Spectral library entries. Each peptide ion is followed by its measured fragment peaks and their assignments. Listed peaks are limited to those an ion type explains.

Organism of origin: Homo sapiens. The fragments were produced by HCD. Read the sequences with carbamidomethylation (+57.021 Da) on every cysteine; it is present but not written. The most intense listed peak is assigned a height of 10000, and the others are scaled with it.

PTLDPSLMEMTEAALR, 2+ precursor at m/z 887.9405
1348.6635 10000 "y12+"
427.2197 8774 "b4+"
181.0975 5117 "b2-H2O+"
199.1081 4412 "b2+"
171.1132 3948 "a2+"
1051.4933 3101 "y9+"
791.4102 2350 "y7+"
294.1816 2216 "b3-H2O+"
920.4540 2064 "y8+"
430.2781 1818 "y4+"
330.1667 1643 "TLD internal"
1463.6865 1477 "y13+"
660.3681 1346 "y6+"
1251.6112 1324 "y11+"
175.1194 1262 "y1+"
187.1445 1190 "TL-CO internal"
1164.5758 1058 "y10+"
280.1658 1050 "PSL-H2O internal"
167.0818 825 "PS-H2O internal"
298.1765 810 "PSL internal"
185.0928 708 "PS internal"
1576.7725 706 "y14+"
312.1922 656 "b3+"
1330.6448 654 "y12-H2O+"
409.2075 649 "b4-H2O+"
215.1396 606 "TL internal"
559.3261 572 "y5+"
359.2408 557 "y3+"
282.1098 555 "DPS-H2O internal"
674.8344 412 "y12++"
288.2035 379 "y2+"
429.2174 367 "PSLM internal"
524.2758 358 "b5+"
558.2626 306 "PSLME internal"
300.1194 305 "DPS internal"
157.0974 282 "PS-CO internal"
197.1287 276 "TL-H2O internal"
724.3884 274 "b7+"
902.4388 235 "y8-H2O+"
312.1557 208 "TLD-H2O internal"
213.0876 207 "DP internal"
1677.8232 184 "y15+"
696.3984 183 "a7+"
413.2018 124 "LDPS internal"
271.1770 120 "y2-NH3+"
Confidence: 0.99

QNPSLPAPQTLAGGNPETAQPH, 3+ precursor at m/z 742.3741
309.1576 10000 "PQT-H2O internal"
253.1310 7168 "y2+"
235.1204 5879 "y2-H2O+"
226.1199 5474 "PQ internal"
522.2703 5298 "b5-H2O+"
779.3732 5215 "y7+"
708.3710 4644 "b7+"
156.0778 3984 "y1+"
690.3607 3689 "b7-H2O+"
1007.4591 3464 "y10+"
327.1681 3403 "PQT internal"
243.1103 3198 "b2+"
523.2589 3030 "b5-NH3+"
527.2490 3010 "PETAQ internal"
225.0998 2477 "b2-H2O+"
540.2814 2449 "b5+"
553.2772 2174 "y5+"
1078.5006 2168 "y11+"
364.1629 2112 "y3-NH3+"
226.0847 2053 "b2-NH3+"
110.0723 1719 "immonium H"
381.1863 1685 "y3+"
394.2113 1656 "PAPQ internal"
363.1786 1475 "y3-H2O+"
227.1041 1428 "PE internal"
495.2621 1237 "PAPQT internal"
409.1848 1223 "b4-H2O+"
410.1690 1139 "b4-NH3+"
1016.5225 1097 "b10-H2O+"
466.2701 1057 "PSLPA internal"
950.4349 1014 "y9+"
452.2263 1005 "y4+"
212.1044 989 "NP internal"
390.1898 966 "y7++"
511.2918 837 "PQTLA internal"
682.3149 703 "y6+"
Confidence: 0.99

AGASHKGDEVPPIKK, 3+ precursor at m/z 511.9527
582.3996 10000 "y5+"
291.7032 3992 "y5++"
485.3458 2820 "y4+"
952.4515 2246 "b10+"
129.1028 2180 "y1-H2O+"
853.3829 2169 "b9+"
436.2928 1940 "PPIK internal"
476.7285 1587 "b10++"
427.1971 1567 "b9++"
129.0661 1155 "b2+"
731.9040 1025 "y14++"
362.6744 995 "b8++"
667.8764 950 "y12++"
275.2089 888 "y2+"
147.1133 886 "y1+"
703.3944 855 "y13++"
308.1975 734 "PPI internal"
488.6090 694 "y14+++ isotope"
130.0868 679 "y1-NH3+"
418.1905 640 "b9-H2O++"
525.2519 599 "b11++"
339.2404 583 "PIK internal"
982.5656 555 "y9+"
488.2755 539 "y14+++"
552.2945 528 "b6+"
724.3369 528 "b8+"
467.7233 517 "b10-H2O++"
573.7795 504 "b12++"
225.0993 491 "SH internal"
624.3629 457 "y11++"
200.1033 416 "b3+"
934.4371 389 "b10-H2O+"
257.1975 366 "y2-H2O+"
467.3350 354 "y4-H2O+"
681.4691 333 "y6+"
266.1615 323 "HK internal"
Confidence: 0.99

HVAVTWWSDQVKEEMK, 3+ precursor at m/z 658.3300
159.0928 10000 "immonium W"
209.1412 8423 "a2+"
237.1362 7021 "b2+"
1093.5280 5708 "y9+"
110.0723 5190 "immonium H"
694.3715 3889 "b6+"
278.1551 3005 "y2+"
1279.6106 2605 "y10+"
664.3383 2546 "y5+"
129.1033 2460 "y1-H2O+"
147.1138 2458 "y1+"
868.9244 2440 "y14++"
508.2914 2001 "b5+"
1006.4954 1891 "y8+"
490.2812 1865 "b5-H2O+"
763.4047 1687 "y6+"
407.2425 1677 "b4+"
783.8727 1676 "y12++"
130.0872 1597 "y1-NH3+"
676.3625 1522 "b6-H2O+"
536.2419 1510 "y4+"
290.1630 1489 "b3-H2O+"
308.1742 1244 "b3+"
640.3077 1136 "y10++"
891.4674 1053 "y7+"
733.3490 1030 "y11++"
288.1360 1018 "TW internal"
260.1421 997 "y2-H2O+"
880.4507 895 "b7+"
874.4399 859 "y7-NH3+"
272.1621 859 "AVT internal"
171.1140 844 "VA internal"
918.9626 840 "y15++ isotope"
666.3804 839 "a6+"
547.2656 789 "y9++"
518.2335 769 "y4-H2O+"
389.1883 733 "y3-H2O+"
331.1273 660 "SDQ internal"
437.7272 642 "y7-NH3++"
848.4123 630 "b14++"
918.4612 578 "y15++"
833.4048 548 "y13++"
1210.5699 545 "b10+"
652.6569 538 "parent-NH3+++"
1082.5160 533 "b9+"
143.1190 509 "VA-CO internal"
437.2303 500 "y7-H2O++"
1075.5117 492 "y9-H2O+"
Confidence: 0.99

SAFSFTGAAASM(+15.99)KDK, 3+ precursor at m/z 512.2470
120.0811 10000 "immonium F"
131.0817 6899 "a2+"
207.1129 3420 "FS-CO internal"
159.0766 3418 "b2+"
894.4343 3105 "y9+"
615.2955 2708 "y12++"
688.8289 2418 "y13++"
498.2461 2280 "y10++"
235.1080 2213 "FS internal"
995.4858 2091 "y10+"
766.3766 2081 "y7+"
571.7800 2056 "y11++"
695.3409 1980 "y6+"
830.4349 1527 "y9-CH4SO+"
624.3032 1384 "y5+"
931.4835 1152 "y10-CH4SO+"
447.7212 1021 "y9++"
249.1234 989 "FT internal"
702.3770 911 "y7-CH4SO+"
837.4090 911 "y8+"
606.2931 872 "y5-H2O+"
221.1286 834 "FT-CO internal"
129.1025 781 "y1-H2O+"
262.1404 734 "y2+"
680.3233 672 "y13-NH3++"
306.1451 652 "b3+"
631.3419 651 "y6-CH4SO+"
656.8282 621 "y13-CH4SO++"
583.2960 572 "y12-CH4SO++"
288.1346 514 "b3-H2O+"
147.1129 504 "y1+"
375.1655 493 "b4-H2O+"
466.2480 476 "y10-CH4SO++"
679.8248 459 "y13-H2O++"
230.1135 457 "TGA internal"
560.3061 446 "y5-CH4SO+"
489.2393 444 "y10-H2O++"
336.1541 372 "SFT internal"
539.7794 366 "y11-CH4SO++"
390.2339 363 "y3+"
318.1426 343 "SFT-H2O internal"
217.0978 341 "FS-H2O internal"
773.4150 321 "y8-CH4SO+"
537.2719 315 "y4+"
Confidence: 0.99

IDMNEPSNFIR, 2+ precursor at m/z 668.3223
733.3976 10000 "y6+"
229.1179 2408 "b2+"
976.4841 2065 "y8+"
862.4404 1611 "y7+"
175.1189 1473 "y1+"
1222.5527 1353 "y10+"
201.1226 1339 "a2+"
1107.5278 1259 "y9+"
244.0926 1208 "NE internal"
246.0901 1052 "MN internal"
636.3453 745 "y5+"
716.3768 656 "y6-NH3+"
375.1321 585 "MNE internal"
226.0817 571 "NE-H2O internal"
219.0796 544 "DM-CO internal"
490.1581 542 "DMNE internal"
288.2018 497 "y2+"
361.1160 465 "DMN internal"
844.4283 396 "y7-H2O+"
435.2697 390 "y3+"
603.2422 375 "b5+"
247.0743 360 "DM internal"
1205.5288 328 "y10-NH3+"
959.4641 320 "y8-NH3+"
474.1998 287 "b4+"
218.0951 175 "MN-CO internal"
367.2026 173 "y6++"
715.3902 173 "y6-H2O+"
457.1741 147 "b4-NH3+"
845.4188 145 "y7-NH3+"
216.0975 132 "NE-CO internal"
1090.4979 125 "y9-NH3+"
446.2024 115 "PSNF internal"
342.1487 113 "b3-H2O+"
360.1590 111 "b3+"
299.1346 110 "PSN internal"
Confidence: 0.99